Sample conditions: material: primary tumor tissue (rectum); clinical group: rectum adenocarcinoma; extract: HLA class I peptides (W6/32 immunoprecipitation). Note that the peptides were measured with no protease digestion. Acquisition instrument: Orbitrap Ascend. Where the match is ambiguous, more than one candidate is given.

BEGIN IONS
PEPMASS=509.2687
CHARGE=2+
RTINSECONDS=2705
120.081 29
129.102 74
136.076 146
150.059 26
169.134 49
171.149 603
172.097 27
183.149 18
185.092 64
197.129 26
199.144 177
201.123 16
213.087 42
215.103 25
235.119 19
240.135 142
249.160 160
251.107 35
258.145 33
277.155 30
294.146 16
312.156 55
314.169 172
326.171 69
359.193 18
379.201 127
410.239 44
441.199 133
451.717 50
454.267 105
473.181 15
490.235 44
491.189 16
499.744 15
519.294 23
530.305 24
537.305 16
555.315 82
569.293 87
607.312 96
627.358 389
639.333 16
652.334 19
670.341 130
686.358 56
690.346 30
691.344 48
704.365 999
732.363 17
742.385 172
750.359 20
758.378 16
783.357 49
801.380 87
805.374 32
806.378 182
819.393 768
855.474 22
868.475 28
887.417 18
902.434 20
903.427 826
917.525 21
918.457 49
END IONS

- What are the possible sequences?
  {"VVDPVEKTM": "99%"}

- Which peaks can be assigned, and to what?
  150.06 = y1 +M, 251.11 = y2 +T, 379.20 = y3 +K, 607.31 = y5 +VE, 704.37 = y6 +P, 819.39 = y7 +D, 918.46 = y8 +V, 199.14 = b2 +VV, 314.17 = b3 +D, 639.33 = b6 +PVE, 868.48 = b8 +KT, 490.24 = y4-H2O, 686.36 = y6-H2O, 801.38 = y7-H2O, 171.15 = a2, 169.13 = internal PV-CO, 185.09 = internal DP-CO, 197.13 = internal PV, 213.09 = internal DP, 215.10 = internal VD, 240.14 = internal EK-H2O, 258.15 = internal EK, 312.16 = internal VDP, 326.17 = internal PVE, 359.19 = internal EKT, 441.20 = internal DPVE, 454.27 = internal PVEK, 555.32 = internal PVEKT

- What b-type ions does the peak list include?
  b2, b3, b6 and b8.

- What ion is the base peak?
  For m/z 704.365, the assignment is y6: the last 6 residues (PVEKTM), charge 1+.

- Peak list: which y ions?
  y1, y2, y3, y5, y6, y7 and y8.

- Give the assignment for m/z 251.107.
  m/z 251.107, ion y2, the last 2 residues (TM), charge 1+.